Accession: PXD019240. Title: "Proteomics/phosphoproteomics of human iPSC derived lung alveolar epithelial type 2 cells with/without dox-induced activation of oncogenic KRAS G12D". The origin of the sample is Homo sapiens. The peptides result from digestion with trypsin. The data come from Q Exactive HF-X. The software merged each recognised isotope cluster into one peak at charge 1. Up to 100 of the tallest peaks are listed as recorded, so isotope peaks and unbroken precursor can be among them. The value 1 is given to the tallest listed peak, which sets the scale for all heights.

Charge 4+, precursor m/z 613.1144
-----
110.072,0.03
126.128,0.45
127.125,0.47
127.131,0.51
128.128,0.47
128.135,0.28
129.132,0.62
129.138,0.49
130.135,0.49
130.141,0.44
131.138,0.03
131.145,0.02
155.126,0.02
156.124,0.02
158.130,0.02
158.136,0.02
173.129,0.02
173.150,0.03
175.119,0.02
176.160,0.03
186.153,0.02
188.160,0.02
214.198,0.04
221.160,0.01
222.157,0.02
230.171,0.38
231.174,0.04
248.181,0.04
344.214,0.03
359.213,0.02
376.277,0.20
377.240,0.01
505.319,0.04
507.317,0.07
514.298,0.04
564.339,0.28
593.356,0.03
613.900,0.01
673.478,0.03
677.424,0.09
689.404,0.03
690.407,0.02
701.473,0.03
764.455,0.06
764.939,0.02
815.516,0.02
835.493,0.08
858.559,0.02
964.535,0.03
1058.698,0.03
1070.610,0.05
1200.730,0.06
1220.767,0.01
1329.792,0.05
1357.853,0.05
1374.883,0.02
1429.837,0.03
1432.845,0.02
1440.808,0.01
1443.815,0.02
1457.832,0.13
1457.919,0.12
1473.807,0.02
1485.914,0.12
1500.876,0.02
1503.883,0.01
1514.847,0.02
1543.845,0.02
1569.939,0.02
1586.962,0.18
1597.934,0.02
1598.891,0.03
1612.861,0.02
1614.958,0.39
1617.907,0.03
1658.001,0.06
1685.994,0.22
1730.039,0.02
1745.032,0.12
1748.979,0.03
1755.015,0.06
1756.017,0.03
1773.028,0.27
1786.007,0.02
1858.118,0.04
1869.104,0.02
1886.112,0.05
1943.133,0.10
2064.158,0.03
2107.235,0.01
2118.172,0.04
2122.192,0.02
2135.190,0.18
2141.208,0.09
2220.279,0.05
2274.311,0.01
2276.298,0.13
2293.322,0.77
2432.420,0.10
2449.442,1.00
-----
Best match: [TMT6plex]-NK[TMT6plex]GGAK[TMT6plex]NQEASLGMK[TMT6plex]
Confidence: 99%
PTMs: a TMT 6/10/11-plex tag on the N-terminus, a TMT 6/10/11-plex tag on K2, a TMT 6/10/11-plex tag on K6 and a TMT 6/10/11-plex tag on K15
Monoisotopic mass: 2448.4294 Da
Matched intensity: 76%
Organism: Homo sapiens
Observed mass: 2448.428 Da
Stretches of unproven order: A5-N7
Annotated peaks: prec = 2449.442; reporter = 129.132; reporter = 127.131; reporter = 129.138; reporter = 130.135; reporter = 128.128; reporter = 127.125; reporter = 126.128; reporter = 130.141; b9 = 1614.958; tag ion = 230.171; reporter = 128.135; y3 = 564.339; b11 = 1773.028; b10 = 1685.994; y1 = 376.277; a9 = 1586.962; a8 = 1457.919; a11 = 1745.032; b8 = 1485.914; b13 = 1943.133; y4 = 677.424; y6 = 835.493; y2 = 507.317; a10 = 1658.001; b11-H2O = 1755.015; y5 = 764.455; b12 = 1886.112; b7 = 1357.853; tag ion isotope = 231.174; a12 = 1858.118; y11-NH3 = 1617.907; reporter = 131.138; b1 = 344.214; y13 = 1748.979; b11-H2O isotope = 1756.017; y7 = 964.535; a2 = 673.478; b2 = 701.473; reporter = 131.145; b9-NH3 = 1597.934; b4 = 815.516